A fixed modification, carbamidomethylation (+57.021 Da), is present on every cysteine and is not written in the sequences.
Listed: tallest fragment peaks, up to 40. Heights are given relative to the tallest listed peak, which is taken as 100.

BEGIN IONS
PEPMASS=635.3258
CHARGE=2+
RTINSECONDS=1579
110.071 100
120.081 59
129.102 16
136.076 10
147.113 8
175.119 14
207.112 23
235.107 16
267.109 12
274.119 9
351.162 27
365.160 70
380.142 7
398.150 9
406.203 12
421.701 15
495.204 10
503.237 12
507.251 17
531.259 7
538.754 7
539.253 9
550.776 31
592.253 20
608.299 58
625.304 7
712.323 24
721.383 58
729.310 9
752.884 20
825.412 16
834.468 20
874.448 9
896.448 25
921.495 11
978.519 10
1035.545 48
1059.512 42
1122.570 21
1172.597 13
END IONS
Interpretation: FSGGSLLTTGSSR - 0.99
Formula: C53H88N16O20
Precursor error: +0.8 ppm
Intensity explained: 42%
Bonds covered: 10 of 12
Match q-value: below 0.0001
From protein: Nephrocystin-4 (NPHP4, O75161)
Position in protein: 858-870
Peak identities: 120.081 (imm(F)), 175.119 (y1), 207.112 (a2), 235.107 (b2), 274.119 (b3-H2O), 406.203 (y4), 507.251 (y5), 531.259 (b6-H2O), 608.299 (y6), 721.383 (y7), 834.468 (y8), 921.495 (y9), 978.519 (y10), 1035.545 (y11), 1122.570 (y12)

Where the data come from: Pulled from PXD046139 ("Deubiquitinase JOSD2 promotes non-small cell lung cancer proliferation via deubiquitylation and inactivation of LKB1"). The sample was obtained from Homo sapiens. The study asks how the deubiquitinase JOSD2 promotes non-small cell lung cancer growth, and it identifies LKB1 as a substrate whose kinase activity JOSD2 suppresses. Recorded for this sample: material: cell lysate affinity pull-down. The proteins had been digested by trypsin. Note that the data were acquired on Q Exactive Plus with HCD fragmentation.